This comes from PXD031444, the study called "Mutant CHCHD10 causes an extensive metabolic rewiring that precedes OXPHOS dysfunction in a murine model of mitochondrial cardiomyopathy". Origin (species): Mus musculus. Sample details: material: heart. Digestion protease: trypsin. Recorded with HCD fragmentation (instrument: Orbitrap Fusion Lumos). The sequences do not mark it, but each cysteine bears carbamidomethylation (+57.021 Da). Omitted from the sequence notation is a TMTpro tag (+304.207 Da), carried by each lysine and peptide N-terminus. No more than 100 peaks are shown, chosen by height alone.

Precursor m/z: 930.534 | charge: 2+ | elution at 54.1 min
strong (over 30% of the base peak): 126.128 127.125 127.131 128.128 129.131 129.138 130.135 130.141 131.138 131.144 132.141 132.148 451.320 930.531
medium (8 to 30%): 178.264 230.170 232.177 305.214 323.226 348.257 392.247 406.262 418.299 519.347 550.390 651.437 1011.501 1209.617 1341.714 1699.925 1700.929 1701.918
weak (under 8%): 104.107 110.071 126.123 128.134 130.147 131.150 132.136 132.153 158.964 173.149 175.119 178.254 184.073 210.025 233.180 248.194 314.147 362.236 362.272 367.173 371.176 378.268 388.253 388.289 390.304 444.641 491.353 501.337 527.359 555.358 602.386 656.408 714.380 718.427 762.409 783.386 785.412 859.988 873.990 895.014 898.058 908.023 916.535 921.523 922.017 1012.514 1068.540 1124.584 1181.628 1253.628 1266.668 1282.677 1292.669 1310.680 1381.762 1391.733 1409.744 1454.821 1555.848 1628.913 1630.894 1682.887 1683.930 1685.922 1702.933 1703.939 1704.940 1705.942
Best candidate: TLYEQEIEVK
How sure: firm, 98%
Runners-up: none close
Modified residues: only the fixed ones | Matched intensity: 76% | Bond coverage: 6 of 9 | Protein match: Procollagen galactosyltransferase 2 (Colgalt2, Q6NVG7) | Location: 361-370 | Species: Mus musculus | Measured neutral mass: 1859.053 Da | Order not fixed by the main ion series: Y3-E6
Peak assignments: y1 at 451.320, y2 at 550.390, y8 at 1341.714, y9 at 1454.821, b1 at 406.262, b2 at 519.347, b6 at 1068.540, b7 at 1181.628, b8 at 1310.680, b9 at 1409.744, b2-H2O at 501.337, b8-H2O at 1292.669, b9-H2O at 1391.733, a1 at 378.268, a2 at 491.353, a8 at 1282.677, a9 at 1381.762, parent-H2O++ at 921.523, parent++ at 930.531, cleaved tag at 305.214, reporter ion at 126.123, reporter ion at 126.128, reporter ion at 127.125, reporter ion at 127.131, reporter ion at 128.128, reporter ion at 128.134, reporter ion at 129.131, reporter ion at 129.138, reporter ion at 130.135, reporter ion at 130.141, reporter ion at 130.147, reporter ion at 131.138, reporter ion at 131.144, reporter ion at 131.150, reporter ion at 132.136, reporter ion at 132.141, reporter ion at 132.148, reporter ion at 132.153, parent-H2O++ iso1 at 922.017